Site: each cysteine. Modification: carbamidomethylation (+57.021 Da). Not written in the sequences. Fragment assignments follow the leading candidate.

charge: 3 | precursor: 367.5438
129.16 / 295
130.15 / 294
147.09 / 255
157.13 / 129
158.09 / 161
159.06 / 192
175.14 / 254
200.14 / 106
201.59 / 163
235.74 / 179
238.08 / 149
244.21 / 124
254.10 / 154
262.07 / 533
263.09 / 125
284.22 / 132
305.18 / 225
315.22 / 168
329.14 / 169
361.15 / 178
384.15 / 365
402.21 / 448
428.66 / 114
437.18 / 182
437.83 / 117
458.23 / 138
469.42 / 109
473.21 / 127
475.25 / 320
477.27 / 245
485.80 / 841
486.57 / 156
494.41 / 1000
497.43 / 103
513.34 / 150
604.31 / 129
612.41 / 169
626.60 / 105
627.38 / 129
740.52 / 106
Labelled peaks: {"175.14": "y1", "200.14": "a2", "238.08": "y4++", "262.07": "y2", "361.15": "y3", "384.15": "b3", "437.18": "y7++", "475.25": "y4", "494.41": "y8++", "604.31": "y5"}
Likeliest peptide: LNRLENVSR
Reliability: secure, 99%
Molecular formula: C45H81N17O15
Calculated monoisotopic mass: 1099.6098 Da
Error: -0.2 ppm
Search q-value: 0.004
Neutral mass: 1099.610 Da
Order not shown by the fragments: none

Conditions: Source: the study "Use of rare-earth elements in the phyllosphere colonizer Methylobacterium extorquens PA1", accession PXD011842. The sample comes from Methylorubrum extorquens PA1. Digest: trypsin. Mass spectrometer Orbitrap Fusion, fragmentation HCD. Low-resolution MS/MS; allow 0.5 m/z on fragment masses.